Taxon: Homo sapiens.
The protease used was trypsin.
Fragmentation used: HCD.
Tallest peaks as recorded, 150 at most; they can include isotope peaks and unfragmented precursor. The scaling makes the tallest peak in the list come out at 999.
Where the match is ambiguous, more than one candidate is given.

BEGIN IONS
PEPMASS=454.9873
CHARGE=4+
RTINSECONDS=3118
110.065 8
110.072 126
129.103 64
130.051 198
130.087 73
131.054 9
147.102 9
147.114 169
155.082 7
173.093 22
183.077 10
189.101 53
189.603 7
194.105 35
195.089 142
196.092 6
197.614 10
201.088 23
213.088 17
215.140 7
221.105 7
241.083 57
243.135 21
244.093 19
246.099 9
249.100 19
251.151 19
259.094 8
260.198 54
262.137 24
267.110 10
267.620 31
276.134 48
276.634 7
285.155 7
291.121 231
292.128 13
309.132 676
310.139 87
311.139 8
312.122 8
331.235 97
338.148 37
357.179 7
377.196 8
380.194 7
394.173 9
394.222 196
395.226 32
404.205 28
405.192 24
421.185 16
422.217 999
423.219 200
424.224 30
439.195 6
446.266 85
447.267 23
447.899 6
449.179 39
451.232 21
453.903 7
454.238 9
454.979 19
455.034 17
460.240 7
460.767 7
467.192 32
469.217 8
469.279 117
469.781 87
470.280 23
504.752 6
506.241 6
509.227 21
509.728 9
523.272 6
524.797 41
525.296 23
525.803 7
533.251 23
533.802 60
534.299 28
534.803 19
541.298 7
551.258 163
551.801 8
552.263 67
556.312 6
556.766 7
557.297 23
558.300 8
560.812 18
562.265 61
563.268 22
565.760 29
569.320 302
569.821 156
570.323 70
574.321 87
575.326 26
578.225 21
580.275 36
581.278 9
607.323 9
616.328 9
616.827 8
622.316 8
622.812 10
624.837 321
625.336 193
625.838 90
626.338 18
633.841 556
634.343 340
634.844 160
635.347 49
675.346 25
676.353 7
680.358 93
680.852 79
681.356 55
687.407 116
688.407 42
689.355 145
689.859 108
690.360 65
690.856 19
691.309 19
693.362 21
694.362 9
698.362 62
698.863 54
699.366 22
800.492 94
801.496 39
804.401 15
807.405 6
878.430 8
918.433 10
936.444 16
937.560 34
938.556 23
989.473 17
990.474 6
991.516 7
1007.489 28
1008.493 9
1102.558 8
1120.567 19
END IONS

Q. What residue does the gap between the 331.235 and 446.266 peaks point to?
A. The residue mass of aspartate (D) is 115.027, which matches the gap of 115.031.

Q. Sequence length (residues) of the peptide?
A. Residue count: 16.

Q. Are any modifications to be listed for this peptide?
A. None.

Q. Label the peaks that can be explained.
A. 110.072 = immonium H, 129.103 = y1-18, 130.087 = y1-17, 147.114 = y1, 173.093 = EA-28 internal, 183.077 = EA-18 internal, 195.089 = b2, 196.092 = b2 iso1, 201.088 = EA internal, 215.140 = LE-28 internal, 241.083 = EE-18 internal, 243.135 = LE internal, 244.093 = QD internal, 249.100 = EH-18 internal, 251.151 = HL internal, 259.094 = EE internal, 260.198 = y2, 267.110 = EH internal, 267.620 = b5-17^2+, 276.134 = b5^2+, 276.634 = b5^2+ iso1, 285.155 = GNL internal, 291.121 = b3-18, 309.132 = b3, 331.235 = y3, 338.148 = AEH internal, 357.179 = NLE internal, 380.194 = EHL internal, 394.222 = a4, 395.226 = a4 iso1, 404.205 = b4-18, 405.192 = b4-17, 422.217 = b4, 423.219 = b4 iso1, 424.224 = b4 iso2, 446.266 = y4, 447.267 = y4 iso1, 451.232 = AEHL internal, 460.767 = y8-17^2+, 467.192 = EAEH internal, 469.279 = y8^2+, 469.781 = y8^2+ iso1, 470.280 = y8^2+ iso2, 509.227 = b9^2+, 509.728 = b9^2+ iso1, 524.797 = y9-18^2+, 525.296 = y9-18^2+ iso1, 533.251 = b5-18, 533.802 = y9^2+, 534.299 = y9^2+ iso1, 534.803 = y9^2+ iso2, 551.258 = b5, 552.263 = b5 iso1, 556.312 = y5-18, 556.766 = b10-18^2+, 557.297 = y5-17, 558.300 = y5-17 iso1, 560.812 = y10-17^2+, 569.320 = y10^2+, 569.821 = y10^2+ iso1, 570.323 = y10^2+ iso2, 574.321 = y5, 575.326 = y5 iso1, 622.316 = b11^2+, 622.812 = b11^2+ iso1, 624.837 = y11-18^2+, 625.336 = y11-18^2+ iso1, 625.838 = y11-18^2+ iso2, 626.338 = y11-18^2+ iso3, 633.841 = y11^2+, 634.343 = y11^2+ iso1, 634.844 = y11^2+ iso2, 635.347 = y11^2+ iso3, 687.407 = y6, 688.407 = y6 iso1, 689.355 = y12-18^2+, 689.859 = y12-18^2+ iso1, 690.360 = y12-18^2+ iso2, 690.856 = y12-18^2+ iso3, 698.362 = y12^2+, 698.863 = y12^2+ iso1, 699.366 = y12^2+ iso2, 800.492 = y7, 801.496 = y7 iso1, 937.560 = y8, 938.556 = y8 iso1

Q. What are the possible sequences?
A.
1. HGNLEEAEHLLQDAIK: 0.99

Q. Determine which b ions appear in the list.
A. b2, b3, b4, b5, b9 and b11.